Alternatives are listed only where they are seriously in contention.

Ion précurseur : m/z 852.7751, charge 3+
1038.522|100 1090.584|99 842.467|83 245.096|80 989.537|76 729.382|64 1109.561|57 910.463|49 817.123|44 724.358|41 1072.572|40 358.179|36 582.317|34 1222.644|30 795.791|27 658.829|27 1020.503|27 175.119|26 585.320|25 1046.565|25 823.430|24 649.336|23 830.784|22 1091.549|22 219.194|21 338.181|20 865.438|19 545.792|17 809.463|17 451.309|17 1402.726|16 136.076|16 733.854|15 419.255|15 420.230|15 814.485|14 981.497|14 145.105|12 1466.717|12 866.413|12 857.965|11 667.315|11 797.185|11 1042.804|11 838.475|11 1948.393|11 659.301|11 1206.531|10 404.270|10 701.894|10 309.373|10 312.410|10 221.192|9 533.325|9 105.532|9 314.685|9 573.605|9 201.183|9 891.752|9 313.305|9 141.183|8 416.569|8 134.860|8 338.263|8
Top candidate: [iTRAQ8plex]-NYFLFTPM[Oxidation]LAGASVGTVEYR, firm
Monoisotopic mass: 2555.3037 Da | Cleavages seen: 15 of 19 | Protein: NADH:ubiquinone reductase (non-electrogenic) (PTTT1_LOCUS53510, A0A8J9TFD5) | Residues: 206-225 | Species: Phaeodactylum tricornutum | Measured neutral mass: 2555.303 Da
Peak annotations: 175.119 [y1], 338.181 [y2], 724.358 [y6], 823.430 [y7], 910.463 [y8], 981.497 [y9], 1038.522 [y10], 1109.561 [y11], 1222.644 [y12], 1466.717 [y14], 419.255 [b1], 582.317 [b2], 729.382 [b3], 842.467 [b4], 989.537 [b5], 1090.584 [b6], 649.336 [y5-H2O], 1020.503 [y10-H2O], 1091.549 [y11-H2O], 1402.726 [y14-CH4SO], 1072.572 [b6-H2O], 245.096 [int. PM[Oxidation]], 358.179 [int. PM[Oxidation]L], 136.076 [imm. Y]

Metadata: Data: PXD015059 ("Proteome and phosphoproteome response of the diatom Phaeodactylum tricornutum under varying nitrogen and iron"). The sample analysed here came from Phaeodactylum tricornutum. Experimental condition: material: cells. Proteolysis: trypsin. Acquired on LTQ Orbitrap Velos.